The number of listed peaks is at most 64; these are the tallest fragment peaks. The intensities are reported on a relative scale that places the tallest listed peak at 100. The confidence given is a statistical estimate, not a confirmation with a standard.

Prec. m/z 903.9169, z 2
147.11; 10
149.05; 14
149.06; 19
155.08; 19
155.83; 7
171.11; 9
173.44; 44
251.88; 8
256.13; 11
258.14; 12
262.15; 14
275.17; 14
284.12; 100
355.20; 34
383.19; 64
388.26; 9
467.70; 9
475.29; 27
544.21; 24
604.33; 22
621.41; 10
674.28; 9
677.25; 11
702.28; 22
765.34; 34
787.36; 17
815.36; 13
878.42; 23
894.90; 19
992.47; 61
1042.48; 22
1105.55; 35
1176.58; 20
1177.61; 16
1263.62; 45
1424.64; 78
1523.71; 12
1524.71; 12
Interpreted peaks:
y1 +K 147.11
y2 +Q 275.17
y3 +L 388.26
y4 +S 475.29
y5 +E 604.33
y6 +C[+58.0055] 765.34
y7 +L 878.42
y8 +N 992.47
y9 +L 1105.55
y11 +SA 1263.62
y12 +C[+58.0055] 1424.64
y13 +V 1523.71
b2 +PG 155.08
b3 +E 284.12
b4 +V 383.19
b5 +C[+58.0055] 544.21
b7 +SA 702.28
b8 +L 815.36
b10 +NL 1042.48
y2-17 258.14
a3 256.13
a4 355.20
a7 674.28
a8 787.36
precursor-18^2+ 894.90
y13 M+1 1524.71
Top candidate: PGEVC[+58.0055]SALNLC[+58.0055]ESLQK, almost certain, 99%
Mods: carboxymethylation on C5 and carboxymethylation on C11; Chemical formula: C74H123N19O29S2; Calculated monoisotopic mass: 1805.8176 Da; Precursor error: +0.9 ppm; Share of listed intensity explained: 81%; Cleavages seen: 13 of 15; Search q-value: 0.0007; Protein: Prosaposin (PSAP, P07602); Protein positions: 128-143; Organism: Homo sapiens; Precursor neutral mass: 1805.819 Da

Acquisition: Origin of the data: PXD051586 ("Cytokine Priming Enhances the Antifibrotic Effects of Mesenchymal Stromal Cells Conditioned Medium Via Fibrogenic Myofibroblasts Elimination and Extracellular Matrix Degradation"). Species of origin: Homo sapiens. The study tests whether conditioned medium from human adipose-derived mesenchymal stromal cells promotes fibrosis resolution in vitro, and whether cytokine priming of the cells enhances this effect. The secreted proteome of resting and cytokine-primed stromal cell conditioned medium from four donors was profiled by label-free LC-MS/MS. The sample: strain: adipose-derived mesenchymal stromal cells; material: conditioned medium; treatment: none (resting); extract: proteins retained on 3 kDa filter. Digestion of the proteins employed trypsin. MS used: Orbitrap Fusion.